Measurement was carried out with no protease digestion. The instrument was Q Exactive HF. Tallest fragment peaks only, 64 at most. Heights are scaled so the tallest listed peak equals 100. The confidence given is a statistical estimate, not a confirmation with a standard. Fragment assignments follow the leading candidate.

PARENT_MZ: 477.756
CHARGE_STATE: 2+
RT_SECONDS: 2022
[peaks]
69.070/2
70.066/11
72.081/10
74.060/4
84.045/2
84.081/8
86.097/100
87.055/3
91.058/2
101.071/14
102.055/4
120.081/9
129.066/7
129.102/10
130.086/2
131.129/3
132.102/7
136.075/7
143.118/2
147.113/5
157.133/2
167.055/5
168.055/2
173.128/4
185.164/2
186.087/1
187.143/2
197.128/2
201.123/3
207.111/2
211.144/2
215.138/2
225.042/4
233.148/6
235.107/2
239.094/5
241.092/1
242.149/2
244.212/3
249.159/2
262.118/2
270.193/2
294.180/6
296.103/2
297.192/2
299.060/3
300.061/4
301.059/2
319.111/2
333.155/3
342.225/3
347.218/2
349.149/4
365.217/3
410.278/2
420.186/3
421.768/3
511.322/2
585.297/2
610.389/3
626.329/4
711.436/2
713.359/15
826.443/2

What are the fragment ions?
84.081 [immonium K-NH3]; 86.097 [immonium L/I]; 87.055 [immonium N]; 101.071 [a_2]; 120.081 [immonium F]; 129.066 [b_2]; 129.102 [y_1-H2O]; 130.086 [y_1-NH3]; 147.113 [y_1]; 173.128 [LS-CO internal]; 186.087 [NA internal]; 201.123 [LS internal]; 207.111 [SF-CO internal]; 235.107 [SF internal]; 242.149 [b_3]; 262.118 [FN internal]; 294.180 [y_2]; 333.155 [FNA internal]; 349.149 [SFN internal]; 365.217 [y_3]; 420.186 [SFNA internal]; 626.329 [y_5]; 713.359 [y_6]; 826.443 [y_7]

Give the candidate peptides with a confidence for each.
GALSFNAFK, 0.99

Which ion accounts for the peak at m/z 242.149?
The peak at m/z 242.149 is b_3: the first 3 residues (GAL), charge 1+.

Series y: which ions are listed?
y1, y2, y3, y5, y6 and y7.

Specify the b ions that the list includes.
b2 and b3.